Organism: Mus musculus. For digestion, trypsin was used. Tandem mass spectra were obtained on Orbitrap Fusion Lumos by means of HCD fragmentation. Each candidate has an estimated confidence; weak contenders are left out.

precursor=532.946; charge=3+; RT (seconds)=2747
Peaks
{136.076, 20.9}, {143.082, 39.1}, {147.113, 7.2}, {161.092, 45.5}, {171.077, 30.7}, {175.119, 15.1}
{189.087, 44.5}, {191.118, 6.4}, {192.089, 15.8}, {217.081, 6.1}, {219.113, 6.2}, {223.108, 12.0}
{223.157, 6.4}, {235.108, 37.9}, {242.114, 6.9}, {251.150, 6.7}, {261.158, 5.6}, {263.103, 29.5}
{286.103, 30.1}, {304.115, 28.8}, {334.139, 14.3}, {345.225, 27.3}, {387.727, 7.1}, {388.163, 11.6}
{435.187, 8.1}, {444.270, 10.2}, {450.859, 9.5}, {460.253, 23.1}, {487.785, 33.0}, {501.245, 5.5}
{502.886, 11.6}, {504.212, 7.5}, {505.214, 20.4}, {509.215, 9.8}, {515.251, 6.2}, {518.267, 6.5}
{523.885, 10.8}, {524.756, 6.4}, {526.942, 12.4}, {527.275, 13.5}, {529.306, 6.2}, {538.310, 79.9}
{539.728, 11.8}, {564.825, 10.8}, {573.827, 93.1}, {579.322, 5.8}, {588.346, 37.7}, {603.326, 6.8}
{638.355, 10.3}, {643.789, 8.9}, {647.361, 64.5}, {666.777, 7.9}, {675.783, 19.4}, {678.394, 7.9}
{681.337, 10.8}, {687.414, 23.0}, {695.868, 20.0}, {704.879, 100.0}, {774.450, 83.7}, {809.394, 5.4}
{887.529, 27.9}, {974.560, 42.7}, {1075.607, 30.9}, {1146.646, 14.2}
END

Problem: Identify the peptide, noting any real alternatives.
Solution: STDFATSLSVKDAVR
Estimated probability: 99%

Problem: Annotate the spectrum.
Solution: 175.119 y1; 345.225 y3; 460.253 y4; 588.346 y5; 687.414 y6; 774.450 y7; 387.727 y7²⁺; 887.529 y8; 444.270 y8²⁺; 974.560 y9; 487.785 y9²⁺; 1075.607 y10; 538.310 y10²⁺; 1146.646 y11; 573.827 y11²⁺; 647.361 y12²⁺; 704.879 y13²⁺; 189.087 b2; 304.115 b3; 529.306 y10-H2O²⁺; 564.825 y11-H2O²⁺; 638.355 y12-H2O²⁺; 695.868 y13-H2O²⁺; 171.077 b2-H2O; 286.103 b3-H2O; 504.212 b5-H2O; 161.092 a2; 526.942 parent-H2O³⁺; 527.275 parent-NH3³⁺; 191.118 internal FA-CO; 217.081 internal TD; 219.113 internal FA; 235.108 internal DF-CO; 263.103 internal DF; 334.139 internal DFA; 435.187 internal TDFA

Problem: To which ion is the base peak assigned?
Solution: m/z 704.879 is due to y13²⁺, that is, the last 13 residues (DFATSLSVKDAVR), charge 2+.

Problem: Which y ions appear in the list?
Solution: y1, y3, y4, y5, y6, y7, y8, y9, y10, y11, y12 and y13.

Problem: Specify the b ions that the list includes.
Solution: b2 and b3.

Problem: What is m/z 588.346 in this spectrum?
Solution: The ion y5 accounts for m/z 588.346: the last 5 residues (KDAVR), charge 1+.